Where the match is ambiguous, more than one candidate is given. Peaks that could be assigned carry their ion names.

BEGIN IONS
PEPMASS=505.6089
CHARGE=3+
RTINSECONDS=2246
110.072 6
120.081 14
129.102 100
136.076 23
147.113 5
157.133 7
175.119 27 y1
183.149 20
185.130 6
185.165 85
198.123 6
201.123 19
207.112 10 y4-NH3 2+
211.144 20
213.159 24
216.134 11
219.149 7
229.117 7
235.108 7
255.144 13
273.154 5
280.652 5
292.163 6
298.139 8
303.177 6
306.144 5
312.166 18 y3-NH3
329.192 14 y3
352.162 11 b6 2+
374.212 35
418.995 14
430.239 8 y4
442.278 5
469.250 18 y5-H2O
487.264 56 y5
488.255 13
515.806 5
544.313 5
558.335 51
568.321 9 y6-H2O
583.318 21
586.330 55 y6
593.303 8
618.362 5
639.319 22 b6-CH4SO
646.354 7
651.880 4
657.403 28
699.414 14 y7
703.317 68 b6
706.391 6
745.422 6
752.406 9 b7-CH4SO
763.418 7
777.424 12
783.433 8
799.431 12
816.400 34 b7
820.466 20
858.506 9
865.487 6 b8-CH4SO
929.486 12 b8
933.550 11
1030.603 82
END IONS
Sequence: M[Oxidation]RNGIDILVGTPGR (99%)
Modified residues: oxidation on M1
Monoisotopic mass: 1513.8035 Da
Intensity explained: 33%
Order not shown by the fragments: M1-D6, P12-G13

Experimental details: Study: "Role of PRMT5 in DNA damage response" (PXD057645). The sample originates from Homo sapiens. Protein reduced with 5 mM TCEP, alkylated with 50 mM iodoacetamide, trypsin digested (1:50, 16 h, 37 °C), C18 desalted, resuspended in 2% acetonitrile/0.1% formic acid; LC-MS/MS on Orbitrap Exploris 240. Experimental condition: treatment: untreated. Enzyme used for proteolysis: trypsin. Tandem mass spectra were obtained on Orbitrap Exploris 240 by means of HCD fragmentation.